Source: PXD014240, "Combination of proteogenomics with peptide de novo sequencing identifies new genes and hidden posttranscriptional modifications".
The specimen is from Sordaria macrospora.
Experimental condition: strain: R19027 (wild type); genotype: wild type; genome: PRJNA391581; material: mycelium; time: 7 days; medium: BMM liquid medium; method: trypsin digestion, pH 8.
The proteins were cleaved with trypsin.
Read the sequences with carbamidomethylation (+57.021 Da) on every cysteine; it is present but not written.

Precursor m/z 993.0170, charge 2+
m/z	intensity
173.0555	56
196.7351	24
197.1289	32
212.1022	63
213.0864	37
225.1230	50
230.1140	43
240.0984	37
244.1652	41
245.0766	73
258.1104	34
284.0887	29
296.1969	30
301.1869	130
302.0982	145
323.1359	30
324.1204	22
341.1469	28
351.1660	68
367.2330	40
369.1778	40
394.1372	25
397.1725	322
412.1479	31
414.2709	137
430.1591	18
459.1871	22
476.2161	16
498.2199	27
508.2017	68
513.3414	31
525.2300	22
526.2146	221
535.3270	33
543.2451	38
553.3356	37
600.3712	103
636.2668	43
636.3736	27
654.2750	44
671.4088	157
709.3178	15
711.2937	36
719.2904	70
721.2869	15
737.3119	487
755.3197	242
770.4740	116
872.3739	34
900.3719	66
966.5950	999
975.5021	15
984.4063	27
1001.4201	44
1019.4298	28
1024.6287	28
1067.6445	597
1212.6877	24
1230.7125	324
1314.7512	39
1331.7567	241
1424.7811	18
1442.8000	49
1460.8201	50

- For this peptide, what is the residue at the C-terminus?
  Lysine, written K.

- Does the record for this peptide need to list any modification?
  Yes: cyclisation to pyroglutamate on the N-terminus.

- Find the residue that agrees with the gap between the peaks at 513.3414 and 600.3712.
  It works out to 87.0298, which fits serine (S) (residue mass 87.0320).

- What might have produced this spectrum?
  (pyro)-QLGDEQTYTPVVASVIGPK - 99%

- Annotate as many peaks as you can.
    966.5950 y10
  1067.6445 y11
  737.3119 b7-H2O
  1230.7125 y12
  397.1725 b4
  755.3197 b7
  1331.7567 y13
  526.2146 b5
  671.4088 y7
  302.0982 int(GDE)
  414.2709 y4
  301.1869 y3
  770.4740 y8
  600.3712 y6
  245.0766 int(DE)
  508.2017 b5-H2O
  900.3719 b8-H2O
  212.1022 int(QT-H2O)
  173.0555 int(GD)
  225.1230 b2
  1442.8000 y14-NH3
  1001.4201 b9-H2O
  654.2750 b6
  636.2668 b6-H2O
  230.1140 int(QT)
  244.1652 y2
  367.2330 int(PVVA)
  369.1778 a4
  240.0984 int(EQ-H2O)
  553.3356 int(PVVASV)
  258.1104 int(EQ)
  197.1289 a2
  513.3414 y5
  296.1969 int(PVV)
  284.0887 int(GDE-H2O)
  1019.4298 b9
  498.2199 a5
  1212.6877 y12-H2O
  430.1591 int(GDEQ)

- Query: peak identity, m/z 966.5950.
  m/z: 966.5950 | Ion: y10 | Description: the last 10 residues (PVVASVIGPK), charge 1+

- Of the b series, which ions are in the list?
  b2, b4, b5, b6, b7 and b9.